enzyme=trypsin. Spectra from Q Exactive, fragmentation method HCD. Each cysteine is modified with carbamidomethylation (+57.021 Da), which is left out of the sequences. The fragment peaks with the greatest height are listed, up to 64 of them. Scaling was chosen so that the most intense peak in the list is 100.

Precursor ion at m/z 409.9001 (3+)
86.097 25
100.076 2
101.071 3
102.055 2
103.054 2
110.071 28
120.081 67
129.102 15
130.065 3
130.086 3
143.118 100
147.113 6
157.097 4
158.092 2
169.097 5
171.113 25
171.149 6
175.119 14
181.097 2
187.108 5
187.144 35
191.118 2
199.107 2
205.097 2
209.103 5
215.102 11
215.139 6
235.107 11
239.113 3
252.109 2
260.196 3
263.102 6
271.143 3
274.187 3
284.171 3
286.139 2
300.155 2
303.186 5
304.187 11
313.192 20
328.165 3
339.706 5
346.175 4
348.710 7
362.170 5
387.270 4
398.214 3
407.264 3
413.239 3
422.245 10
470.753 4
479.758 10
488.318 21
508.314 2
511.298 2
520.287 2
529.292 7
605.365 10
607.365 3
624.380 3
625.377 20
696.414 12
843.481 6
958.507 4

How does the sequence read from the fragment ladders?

The precursor has m/z 409.9001 and charge 3+, which gives a neutral mass of 1226.678 Da.

Start at 19.018 (water plus a proton) and follow the y series from the C-terminus:
y1 175.119: +156.101 = R
y2 274.187: +99.068 = V
y3 387.270: +113.083 = L/I
y4 488.318: +101.048 = T
y5 625.377: +137.059 = H
y6 696.414: +71.037 = A
y7 843.481: +147.067 = F
y8 958.507: +115.026 = D
How far from the last y ion to MH+? 269.18 = possibly L/I + R (order not shown)

These singly charged ions give only part of the sequence: {269.18}DFAHTLVR. Mass does not tell L from I, so L stands for either.

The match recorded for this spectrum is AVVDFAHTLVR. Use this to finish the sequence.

269.18 = AVV (calculated 269.174)
Whole peptide: calculated 1226.677 Da, measured 1226.678.

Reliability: 0.99
Peak labels: immonium L/I 86.097, immonium H 110.071, immonium F 120.081, a_2 143.118, y_1-NH3 158.092, b_2 171.113, y_1 175.119, internal-VD-CO 187.108, internal-TL-CO 187.144, internal-AH 209.103, internal-VD 215.102, internal-TL 215.139, internal-DF-CO 235.107, internal-HT 239.113, internal-DF 263.102, y_2 274.187, y_5-H2O 2+ 304.187, y_5 2+ 313.192, y_6-H2O 2+ 339.706, y_6 2+ 348.710, internal-VDF 362.170, y_3 387.270, y_7-H2O 2+ 413.239, y_7 2+ 422.245, y_8-H2O 2+ 470.753, y_8 2+ 479.758, y_4 488.318, y_9-H2O 2+ 520.287, y_9 2+ 529.292, y_5-H2O 607.365, y_5 625.377, y_6 696.414, y_7 843.481, y_8 958.507